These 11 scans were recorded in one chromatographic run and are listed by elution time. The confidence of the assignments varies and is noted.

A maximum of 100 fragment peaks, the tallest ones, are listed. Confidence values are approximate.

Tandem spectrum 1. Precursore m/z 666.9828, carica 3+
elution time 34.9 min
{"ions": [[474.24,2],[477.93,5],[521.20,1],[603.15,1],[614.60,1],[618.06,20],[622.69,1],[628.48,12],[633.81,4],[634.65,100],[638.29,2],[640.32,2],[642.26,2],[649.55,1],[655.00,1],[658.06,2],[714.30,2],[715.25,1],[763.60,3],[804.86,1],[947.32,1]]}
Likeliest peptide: (tmt)-IERQES(ph)SEQETPTR - good, 90% / (tmt)-IERQESS(ph)EQETPTR - speculative, 10%
Positional isomers that this scan does not fully resolve.
Calculated monoisotopic mass: 1997.9258 Da
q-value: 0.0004
From protein: Spectrin beta chain (Sptbn4, Q8VIE5)
Location: 2296-2309
Order not fixed by the main ion series: I1-R3, Q4-E10, T11-R14
Explained peaks for the leading candidate: {"prec-H3PO4 3+": 634.65, "b3": 628.48, "b6-H3PO4 2+": 477.93, "b10 2+": 763.60}

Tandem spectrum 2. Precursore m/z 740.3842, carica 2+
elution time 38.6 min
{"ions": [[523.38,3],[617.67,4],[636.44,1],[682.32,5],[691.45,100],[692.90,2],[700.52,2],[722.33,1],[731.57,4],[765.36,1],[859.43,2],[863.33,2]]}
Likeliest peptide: (tmt)-SHS(ph)LEGPSK(tmt) - tentative, 50% / (tmt)-S(ph)HSLEGPSK(tmt) - tentative, 40%
Positional isomers that this scan does not fully resolve.
From protein: Disks large-associated protein 1 (Dlgap1, Q9D415)
Location: 152-160
Explained peaks for the leading candidate: {"prec-H3PO4 2+": 691.45, "prec-H2O 2+": 731.57, "b3-H3PO4": 523.38, "y6": 859.43, "b5": 863.33, "b4-H3PO4": 636.44, "b5-H3PO4": 765.36}

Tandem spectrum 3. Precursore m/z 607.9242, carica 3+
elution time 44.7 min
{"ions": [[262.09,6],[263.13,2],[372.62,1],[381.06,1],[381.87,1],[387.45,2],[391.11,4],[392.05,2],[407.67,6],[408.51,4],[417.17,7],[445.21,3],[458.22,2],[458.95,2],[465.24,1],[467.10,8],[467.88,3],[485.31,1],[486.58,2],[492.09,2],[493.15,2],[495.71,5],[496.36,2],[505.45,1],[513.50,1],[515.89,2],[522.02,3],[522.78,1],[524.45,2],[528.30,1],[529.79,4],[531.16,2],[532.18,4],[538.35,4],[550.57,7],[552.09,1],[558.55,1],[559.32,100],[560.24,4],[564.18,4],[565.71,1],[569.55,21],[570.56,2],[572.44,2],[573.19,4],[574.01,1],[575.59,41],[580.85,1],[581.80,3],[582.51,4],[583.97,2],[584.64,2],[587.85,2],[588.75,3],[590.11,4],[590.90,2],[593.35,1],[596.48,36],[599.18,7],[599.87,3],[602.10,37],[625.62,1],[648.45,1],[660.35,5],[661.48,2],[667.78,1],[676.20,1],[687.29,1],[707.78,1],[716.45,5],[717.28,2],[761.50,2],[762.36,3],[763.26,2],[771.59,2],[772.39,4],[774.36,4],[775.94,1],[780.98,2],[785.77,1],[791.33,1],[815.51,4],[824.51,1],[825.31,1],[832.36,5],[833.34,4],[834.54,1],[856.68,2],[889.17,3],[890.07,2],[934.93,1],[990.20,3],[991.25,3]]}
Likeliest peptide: (tmt)-SDVETATDS(ph)DTESR - tentative, 50% / (tmt)-SDVETATDSDT(ph)ESR - tentative, 45%
Positional isomers that this scan does not fully resolve.
From protein: Disks large-associated protein 2 (Dlgap2, Q8BJ42)
Location: 737-750
Explained peaks for the leading candidate: {"b9-H3PO4 2+": 559.32, "prec-H3PO4 3+": 575.59, "prec-H2O 3+": 602.10, "b7 2+": 467.10, "y2": 262.09, "b4": 660.35, "b6": 832.36, "y8 2+": 495.71, "y6": 774.36, "y3": 391.11, "y8": 990.20, "y7": 889.17, "y8 13C": 991.25, "y7 2+": 445.21, "y10 2+": 581.80, "b4 13C": 661.48, "y4": 492.09, "y7 13C": 890.07}

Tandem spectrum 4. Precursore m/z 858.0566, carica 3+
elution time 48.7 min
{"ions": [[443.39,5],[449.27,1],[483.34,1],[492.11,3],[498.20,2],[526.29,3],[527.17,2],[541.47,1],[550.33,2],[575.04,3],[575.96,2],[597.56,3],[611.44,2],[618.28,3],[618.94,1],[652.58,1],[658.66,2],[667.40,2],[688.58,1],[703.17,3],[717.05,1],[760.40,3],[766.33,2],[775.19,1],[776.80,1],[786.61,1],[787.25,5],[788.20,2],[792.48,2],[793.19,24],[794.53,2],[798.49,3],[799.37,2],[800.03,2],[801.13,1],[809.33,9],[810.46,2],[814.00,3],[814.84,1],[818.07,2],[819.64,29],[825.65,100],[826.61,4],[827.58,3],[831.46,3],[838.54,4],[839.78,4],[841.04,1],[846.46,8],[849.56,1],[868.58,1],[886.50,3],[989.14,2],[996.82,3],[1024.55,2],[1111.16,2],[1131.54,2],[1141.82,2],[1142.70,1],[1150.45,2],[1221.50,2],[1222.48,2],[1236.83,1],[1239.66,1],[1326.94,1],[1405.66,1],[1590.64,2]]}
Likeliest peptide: (tmt)-AQS(ph)VSLEGSAPSPS(ph)PTHTHHR - tentative, 40% / (tmt)-AQS(ph)VSLEGSAPS(ph)PSPTHTHHR - speculative, 30% / (tmt)-AQSVS(ph)LEGSAPSPS(ph)PTHTHHR - speculative, 10% / (tmt)-AQSVS(ph)LEGSAPS(ph)PSPTHTHHR - speculative, 10%
Positional isomers that this scan does not fully resolve.
From protein: RAS guanyl-releasing protein 2 (Rasgrp2, Q9QUG9)
Location: 552-572
Explained peaks for the leading candidate: {"prec-H3PO4 3+": 825.65, "y7 2+": 443.39, "y9-H3PO4 2+": 526.29, "y11-H3PO4 2+": 618.28, "b7": 1024.55, "b10-NH3": 1222.48}

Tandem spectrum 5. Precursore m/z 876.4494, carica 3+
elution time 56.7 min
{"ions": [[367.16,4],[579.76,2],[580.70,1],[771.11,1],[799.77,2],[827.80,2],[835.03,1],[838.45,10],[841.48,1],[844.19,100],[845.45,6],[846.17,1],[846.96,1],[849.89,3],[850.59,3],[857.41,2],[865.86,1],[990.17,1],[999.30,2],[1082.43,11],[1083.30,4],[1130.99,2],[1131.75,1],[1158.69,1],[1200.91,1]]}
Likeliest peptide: (tmt)-HPSS(ph)QLAGPGVEGGEGTQK(tmt)PR - tentative, 45% / (tmt)-HPS(ph)SQLAGPGVEGGEGTQK(tmt)PR - tentative, 45%
Positional isomers that this scan does not fully resolve.
From protein: Proline-rich transmembrane protein 2 (Prrt2, E9PUL5)
Location: 252-272
Explained peaks for the leading candidate: {"prec-H3PO4 3+": 844.19, "y19 2+": 1082.43, "b1": 367.16, "y14 2+": 799.77, "y9 2+": 579.76}

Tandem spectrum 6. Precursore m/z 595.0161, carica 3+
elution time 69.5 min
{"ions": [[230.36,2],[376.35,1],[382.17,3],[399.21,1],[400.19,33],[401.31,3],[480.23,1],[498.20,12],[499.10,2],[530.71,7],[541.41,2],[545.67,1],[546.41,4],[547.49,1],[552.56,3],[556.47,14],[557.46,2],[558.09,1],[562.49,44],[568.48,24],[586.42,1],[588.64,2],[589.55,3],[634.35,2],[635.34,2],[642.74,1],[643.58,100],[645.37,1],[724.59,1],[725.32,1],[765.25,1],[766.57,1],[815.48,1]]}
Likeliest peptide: (tmt)-ST(ph)PEK(tmt)LNVK(tmt) - fair, 70% / (tmt)-S(ph)TPEK(tmt)LNVK(tmt) - speculative, 25%
Positional isomers that this scan does not fully resolve.
Explained peaks for the leading candidate: {"y7 2+": 643.58, "prec-H3PO4 3+": 562.49, "b2-H3PO4": 400.19, "b2": 498.20, "y5 2+": 530.71, "b2-H3PO4 13C": 401.31, "b5 2+": 541.41, "b2 13C": 499.10}

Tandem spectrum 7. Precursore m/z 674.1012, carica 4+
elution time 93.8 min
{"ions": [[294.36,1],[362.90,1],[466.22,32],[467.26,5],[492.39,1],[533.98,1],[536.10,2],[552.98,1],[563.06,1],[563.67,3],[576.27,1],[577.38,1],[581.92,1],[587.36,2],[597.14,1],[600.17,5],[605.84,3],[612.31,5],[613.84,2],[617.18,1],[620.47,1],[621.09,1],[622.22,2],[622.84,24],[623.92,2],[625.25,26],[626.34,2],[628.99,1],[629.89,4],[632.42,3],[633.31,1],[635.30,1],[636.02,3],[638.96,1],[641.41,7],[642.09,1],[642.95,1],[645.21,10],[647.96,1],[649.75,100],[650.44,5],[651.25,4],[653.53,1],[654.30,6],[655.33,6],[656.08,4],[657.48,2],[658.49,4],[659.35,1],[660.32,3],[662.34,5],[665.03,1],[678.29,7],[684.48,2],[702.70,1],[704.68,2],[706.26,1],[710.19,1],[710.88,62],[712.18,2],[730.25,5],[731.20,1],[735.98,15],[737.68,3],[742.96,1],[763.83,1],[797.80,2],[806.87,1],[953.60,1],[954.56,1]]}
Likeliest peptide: (tmt)-K(tmt)PLSVSPSTDGLRS(ph)PS(ph)PPPR - firm, 98%
Calculated monoisotopic mass: 2692.3756 Da
Order not fixed by the main ion series: K1-D10, G11-S14, P15-S16, P17-R20
Explained peaks: {"prec-H3PO4 4+": 649.75, "b16-H3PO4 3+": 710.88, "y4": 466.22, "b14-H3PO4 3+": 622.84, "b10 2+": 735.98, "y6": 730.25, "y4 13C": 467.26, "y10 2+": 612.31, "y6-H3PO4": 632.42, "y6 13C": 731.20}

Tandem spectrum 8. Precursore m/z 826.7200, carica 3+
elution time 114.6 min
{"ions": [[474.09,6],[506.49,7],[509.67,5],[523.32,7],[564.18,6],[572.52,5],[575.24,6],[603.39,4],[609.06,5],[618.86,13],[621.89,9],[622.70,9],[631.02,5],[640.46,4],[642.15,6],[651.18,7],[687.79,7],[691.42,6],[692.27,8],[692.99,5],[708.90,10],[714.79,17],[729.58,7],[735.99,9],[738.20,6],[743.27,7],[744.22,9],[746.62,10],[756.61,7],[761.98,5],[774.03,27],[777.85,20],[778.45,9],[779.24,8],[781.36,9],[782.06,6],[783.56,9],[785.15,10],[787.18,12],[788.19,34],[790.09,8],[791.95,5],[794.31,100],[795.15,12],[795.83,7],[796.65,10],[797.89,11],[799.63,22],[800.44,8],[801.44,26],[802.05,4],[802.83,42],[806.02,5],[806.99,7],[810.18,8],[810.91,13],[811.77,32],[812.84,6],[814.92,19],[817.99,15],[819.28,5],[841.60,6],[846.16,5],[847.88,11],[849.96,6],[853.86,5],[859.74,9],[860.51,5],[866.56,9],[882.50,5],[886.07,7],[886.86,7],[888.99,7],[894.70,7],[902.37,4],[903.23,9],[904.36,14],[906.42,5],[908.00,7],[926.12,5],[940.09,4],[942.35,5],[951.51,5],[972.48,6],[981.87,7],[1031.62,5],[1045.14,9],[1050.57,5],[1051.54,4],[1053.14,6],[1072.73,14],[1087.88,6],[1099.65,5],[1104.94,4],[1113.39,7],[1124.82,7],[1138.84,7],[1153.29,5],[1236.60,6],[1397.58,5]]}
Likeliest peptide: (tmt)-RSSDS(ph)WDVWGSGSASNNK(tmt) - tentative, 50% / (tmt)-RSS(ph)DSWDVWGSGSASNNK(tmt) - speculative, 25% / (tmt)-RS(ph)SDSWDVWGSGSASNNK(tmt) - speculative, 25%
Positional isomers that this scan does not fully resolve.
From protein: ADP-ribosylation factor GTPase-activating protein 1 (Arfgap1, Q9EPJ9)
Location: 358-375
Explained peaks for the leading candidate: {"prec-H3PO4 3+": 794.31, "b11-H2O 2+": 777.85, "b9 2+": 714.79, "y10 2+": 618.86, "b11 2+": 787.18, "b8 2+": 621.89, "b13-H3PO4 2+ or y13-H2O 2+": 810.18, "b7-H3PO4 2+": 523.32, "b15-H3PO4 2+": 888.99, "y4": 691.42, "y10": 1236.60, "y9": 1050.57, "y7": 906.42, "y9 13C": 1051.54}

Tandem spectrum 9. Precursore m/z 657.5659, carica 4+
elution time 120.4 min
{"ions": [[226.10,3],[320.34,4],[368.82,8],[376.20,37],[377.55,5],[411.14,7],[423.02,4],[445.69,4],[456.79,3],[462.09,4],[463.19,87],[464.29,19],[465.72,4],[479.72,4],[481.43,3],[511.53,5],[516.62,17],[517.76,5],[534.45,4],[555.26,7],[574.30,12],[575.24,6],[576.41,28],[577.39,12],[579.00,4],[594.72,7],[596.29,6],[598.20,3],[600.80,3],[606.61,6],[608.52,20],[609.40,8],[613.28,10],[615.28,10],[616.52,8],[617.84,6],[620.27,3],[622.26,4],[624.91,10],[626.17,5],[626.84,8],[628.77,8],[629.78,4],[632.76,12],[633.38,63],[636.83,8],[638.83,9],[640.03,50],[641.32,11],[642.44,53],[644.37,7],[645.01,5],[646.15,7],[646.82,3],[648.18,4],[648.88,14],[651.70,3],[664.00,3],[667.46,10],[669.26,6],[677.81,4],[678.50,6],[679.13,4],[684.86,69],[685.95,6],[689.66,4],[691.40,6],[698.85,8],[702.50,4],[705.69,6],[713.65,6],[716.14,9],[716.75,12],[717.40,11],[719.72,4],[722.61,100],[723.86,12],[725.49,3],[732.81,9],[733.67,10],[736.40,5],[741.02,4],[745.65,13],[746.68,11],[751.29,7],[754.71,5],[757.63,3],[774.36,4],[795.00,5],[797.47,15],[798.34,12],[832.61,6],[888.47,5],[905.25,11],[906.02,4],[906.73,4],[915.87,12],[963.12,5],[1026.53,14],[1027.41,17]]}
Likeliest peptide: (tmt)-SHNAS(ph)IIDMGEESENQLSK(tmt) - good, 95%
Calculated monoisotopic mass: 2626.2352 Da
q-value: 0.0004
From protein: Calcium-dependent secretion activator 1 (Cadps, Q80TJ1)
Location: 371-389
Order not fixed by the main ion series: S1-I7, G10-E11, S13-E14, N15-Q16
Explained peaks: {"y2": 463.19, "prec-H3PO4 4+": 633.38, "b9 2+": 640.03, "y1": 376.20, "y3": 576.41, "y2 13C": 464.29, "b7 2+": 516.62, "b12 2+": 797.47, "b16 2+": 1026.53, "b8 2+": 574.30, "y3 13C": 577.39, "b14 2+": 905.25, "b11 2+": 732.81}

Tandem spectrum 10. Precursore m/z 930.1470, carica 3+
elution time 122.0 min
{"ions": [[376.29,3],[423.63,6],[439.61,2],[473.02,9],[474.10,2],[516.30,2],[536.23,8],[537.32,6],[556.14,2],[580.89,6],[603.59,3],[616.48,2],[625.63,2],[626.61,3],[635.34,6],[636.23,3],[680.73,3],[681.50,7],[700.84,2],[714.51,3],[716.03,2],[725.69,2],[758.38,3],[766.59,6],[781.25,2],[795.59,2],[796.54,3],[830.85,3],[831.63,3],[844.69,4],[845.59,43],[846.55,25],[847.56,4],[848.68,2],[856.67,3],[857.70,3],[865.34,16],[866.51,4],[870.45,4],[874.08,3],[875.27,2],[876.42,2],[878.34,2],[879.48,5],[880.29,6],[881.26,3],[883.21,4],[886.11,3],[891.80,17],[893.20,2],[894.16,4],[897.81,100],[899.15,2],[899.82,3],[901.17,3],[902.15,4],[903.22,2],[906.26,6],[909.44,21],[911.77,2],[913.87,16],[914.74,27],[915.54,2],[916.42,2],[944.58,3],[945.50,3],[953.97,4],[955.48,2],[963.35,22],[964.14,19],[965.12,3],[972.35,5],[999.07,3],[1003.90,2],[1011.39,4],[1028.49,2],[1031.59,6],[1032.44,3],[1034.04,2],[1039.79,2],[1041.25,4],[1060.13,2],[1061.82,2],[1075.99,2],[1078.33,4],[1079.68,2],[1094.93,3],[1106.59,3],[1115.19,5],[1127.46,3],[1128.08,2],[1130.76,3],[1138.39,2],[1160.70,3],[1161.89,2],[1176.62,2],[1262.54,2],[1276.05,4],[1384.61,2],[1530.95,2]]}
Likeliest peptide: (tmt)-LK(tmt)EDSEAESTES(ph)VPLVC(cam)K(tmt) - fair, 65% / (tmt)-LK(tmt)EDSEAES(ph)TESVPLVC(cam)K(tmt) - speculative, 15% / (tmt)-LK(tmt)EDSEAEST(ph)ESVPLVC(cam)K(tmt) - speculative, 10% / (tmt)-LK(tmt)EDS(ph)EAESTESVPLVC(cam)K(tmt) - speculative, 5%
Positional isomers that this scan does not fully resolve.
From protein: Metabotropic glycine receptor (Gpr158, Q8C419)
Location: 861-878
Explained peaks for the leading candidate: {"prec-H3PO4 3+": 897.81, "y5": 845.59, "b12-NH3 2+ or y14-NH3 2+": 914.74, "y5 13C": 846.55, "b13-H2O 2+": 963.35, "b12-H2O 2+ or y14-H2O 2+": 913.87, "b4 2+ or y6 2+": 473.02, "y2": 536.23, "b5": 1031.59, "y3": 635.34, "y13 2+": 879.48, "b16-H3PO4 2+": 1078.33, "b6": 1160.70, "y1": 376.29, "b5 13C": 1032.44, "b15-H3PO4 2+": 1028.49, "b6 13C": 1161.89}

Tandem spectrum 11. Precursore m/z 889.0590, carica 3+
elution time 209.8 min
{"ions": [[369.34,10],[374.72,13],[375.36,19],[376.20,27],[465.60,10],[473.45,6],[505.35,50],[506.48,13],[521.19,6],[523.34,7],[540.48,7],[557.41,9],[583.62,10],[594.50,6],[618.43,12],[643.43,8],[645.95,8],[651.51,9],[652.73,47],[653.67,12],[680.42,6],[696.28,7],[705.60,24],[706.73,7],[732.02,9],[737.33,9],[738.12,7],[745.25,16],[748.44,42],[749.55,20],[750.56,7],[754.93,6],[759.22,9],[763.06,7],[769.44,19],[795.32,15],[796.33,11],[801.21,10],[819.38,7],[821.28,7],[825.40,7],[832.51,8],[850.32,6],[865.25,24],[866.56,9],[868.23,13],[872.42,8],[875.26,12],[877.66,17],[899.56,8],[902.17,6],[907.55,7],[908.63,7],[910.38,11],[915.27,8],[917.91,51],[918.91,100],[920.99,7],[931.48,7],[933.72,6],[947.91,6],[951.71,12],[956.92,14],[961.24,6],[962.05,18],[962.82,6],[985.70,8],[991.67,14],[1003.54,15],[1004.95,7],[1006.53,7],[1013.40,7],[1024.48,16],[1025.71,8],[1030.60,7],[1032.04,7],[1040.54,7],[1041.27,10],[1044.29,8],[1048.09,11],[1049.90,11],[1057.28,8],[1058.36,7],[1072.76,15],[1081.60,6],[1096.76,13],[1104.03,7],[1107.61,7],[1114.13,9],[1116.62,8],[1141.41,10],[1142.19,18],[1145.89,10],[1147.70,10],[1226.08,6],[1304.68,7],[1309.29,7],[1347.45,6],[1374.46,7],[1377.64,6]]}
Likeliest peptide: (ac)-ASGDDS(ph)PIFEDDESPLYSLEK(tmt) - fair, 80% / (ac)-AS(ph)GDDSPIFEDDESPLYSLEK(tmt) - speculative, 10%
Positional isomers that this scan does not fully resolve.
From protein: Fas apoptotic inhibitory molecule 1 (Faim, D3Z3C1)
Location: 2-22
Explained peaks for the leading candidate: {"y2": 505.35, "y1": 376.20, "b8": 865.25, "y10 2+ or y4": 705.60, "b14-H3PO4 2+": 745.25, "b18 2+": 1024.48, "y2 13C": 506.48, "b20-H3PO4 2+": 1096.76, "y5": 868.23, "y3": 618.43, "b10": 1141.41, "b20 2+": 1145.89, "y11 2+": 763.06, "b19-H3PO4 2+": 1032.04, "y16-H3PO4 2+": 1040.54}

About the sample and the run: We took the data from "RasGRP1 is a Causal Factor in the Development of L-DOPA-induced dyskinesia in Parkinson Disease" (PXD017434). Taxonomy: Mus musculus. Recorded for this sample: material: striatum; treatment: L-DOPA; extract: phosphopeptide enrichment (Fe-NTA). Peptides were produced with trypsin as the protease. Fragmentation was carried out by CID, with Orbitrap Fusion as the instrument. Fragments were measured at unit resolution, so match them within 0.5 m/z.